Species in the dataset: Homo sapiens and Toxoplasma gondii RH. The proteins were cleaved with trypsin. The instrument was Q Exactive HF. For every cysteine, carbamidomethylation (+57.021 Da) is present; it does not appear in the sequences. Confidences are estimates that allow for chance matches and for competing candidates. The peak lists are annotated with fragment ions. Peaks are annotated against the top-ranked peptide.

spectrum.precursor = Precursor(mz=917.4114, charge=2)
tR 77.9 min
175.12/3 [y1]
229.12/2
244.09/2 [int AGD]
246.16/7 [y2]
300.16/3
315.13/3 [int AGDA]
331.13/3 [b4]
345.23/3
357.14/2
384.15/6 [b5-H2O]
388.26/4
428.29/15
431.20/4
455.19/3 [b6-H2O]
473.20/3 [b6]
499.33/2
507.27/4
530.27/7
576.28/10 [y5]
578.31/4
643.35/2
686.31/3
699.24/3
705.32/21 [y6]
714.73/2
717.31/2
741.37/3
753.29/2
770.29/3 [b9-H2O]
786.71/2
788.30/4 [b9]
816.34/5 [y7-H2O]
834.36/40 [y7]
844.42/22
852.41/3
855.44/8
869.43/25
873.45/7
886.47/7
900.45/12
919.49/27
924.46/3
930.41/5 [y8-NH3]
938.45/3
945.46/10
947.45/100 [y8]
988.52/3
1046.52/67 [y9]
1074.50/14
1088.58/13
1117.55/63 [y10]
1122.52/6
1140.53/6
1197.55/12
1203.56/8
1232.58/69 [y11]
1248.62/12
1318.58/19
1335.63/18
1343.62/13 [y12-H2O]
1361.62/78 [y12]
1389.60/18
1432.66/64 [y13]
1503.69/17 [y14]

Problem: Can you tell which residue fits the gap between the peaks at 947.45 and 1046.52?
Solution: The gap equals 99.07 and corresponds to valine (V), which has a residue mass of 99.07.

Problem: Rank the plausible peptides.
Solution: SAGDAAEDAVLEETNDAR (high)

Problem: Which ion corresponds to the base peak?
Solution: The peak at m/z 947.45 is assigned to y8, which represents the last 8 residues (LEETNDAR), charge 1+.